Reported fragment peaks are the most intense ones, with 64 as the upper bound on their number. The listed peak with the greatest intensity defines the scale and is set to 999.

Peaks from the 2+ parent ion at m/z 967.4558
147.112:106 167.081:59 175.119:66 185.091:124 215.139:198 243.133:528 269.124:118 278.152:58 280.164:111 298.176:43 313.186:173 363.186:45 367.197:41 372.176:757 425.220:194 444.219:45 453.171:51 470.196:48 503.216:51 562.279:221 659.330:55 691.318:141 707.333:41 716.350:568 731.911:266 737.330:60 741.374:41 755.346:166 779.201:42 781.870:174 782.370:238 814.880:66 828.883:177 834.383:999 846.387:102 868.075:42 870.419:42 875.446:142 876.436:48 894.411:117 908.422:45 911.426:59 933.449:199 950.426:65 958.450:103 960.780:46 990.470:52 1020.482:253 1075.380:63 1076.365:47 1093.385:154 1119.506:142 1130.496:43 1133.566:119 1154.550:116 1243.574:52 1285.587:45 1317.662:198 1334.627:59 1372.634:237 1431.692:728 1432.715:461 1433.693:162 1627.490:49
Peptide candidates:
* LEQ[Deamidated]MPSKEDAIEHFMK, probability 99%
PTMs: deamidation on Q3; Molecular formula: C84H132N20O28S2; Mass error: +0.5 ppm; Backbone bonds with an ion: 13 of 15; Precursor neutral mass: 1932.897 Da; Residues whose order the peaks leave open: L1-E2, S6-K7
Peaks accounted for:
| m/z | ion |
|---|---|
| 147.112 | y1 |
| 278.152 | y2 |
| 425.220 | y3 |
| 562.279 | y4 |
| 691.318 | y5 |
| 875.446 | y7 |
| 990.470 | y8 |
| 1119.506 | y9 |
| 1334.627 | y11 |
| 1431.692 | y12 |
| 716.350 | y12++ |
| 781.870 | y13++ |
| 846.387 | y14++ |
| 243.133 | b2 |
| 372.176 | b3 |
| 503.216 | b4 |
| 1130.496 | b10 |
| 1243.574 | b11 |
| 1372.634 | b12 |
| 755.346 | b13++ |
| 828.883 | b14++ |
| 894.411 | b15++ |
| 215.139 | a2 |
| 958.450 | precursor-H2O++ |
| 167.081 | internal PS-H2O |
| 185.091 | internal PS |
| 313.186 | internal PSK |
| 782.370 | y13++ iso1 |

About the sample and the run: The biological material was derived from Homo sapiens. Conditions of this sample: method: label-free. Proteins were cut into peptides with trypsin. Fragmentation mode: HCD.